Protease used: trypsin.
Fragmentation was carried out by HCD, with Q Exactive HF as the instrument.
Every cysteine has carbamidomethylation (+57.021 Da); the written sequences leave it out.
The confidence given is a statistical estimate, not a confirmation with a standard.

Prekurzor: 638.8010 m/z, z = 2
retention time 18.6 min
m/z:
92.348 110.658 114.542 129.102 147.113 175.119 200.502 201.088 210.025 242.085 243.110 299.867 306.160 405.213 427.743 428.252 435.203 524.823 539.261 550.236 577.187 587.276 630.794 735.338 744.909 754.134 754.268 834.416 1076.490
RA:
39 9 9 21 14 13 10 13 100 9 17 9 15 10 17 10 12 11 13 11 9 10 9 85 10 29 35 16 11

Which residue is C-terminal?
R, that is, arginine.

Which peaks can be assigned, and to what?
175.119 [y_1 +R] | 306.160 [y_2 +M] | 435.203 [y_3 +E] | 550.236 [y_4 +D] | 735.338 [y_6 +GK] | 834.416 [y_7 +V] | 201.088 [b_2 +AE]

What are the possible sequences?
AENQVGKDEMR (prob. 99%)

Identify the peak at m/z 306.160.
The identity of the m/z 306.160 peak is y_2: the last 2 residues (MR), charge 1+.

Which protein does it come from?
Matrix-remodeling-associated protein 5 (MXRA5, Q9NR99), residues 2326 to 2336.

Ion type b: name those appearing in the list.
b2.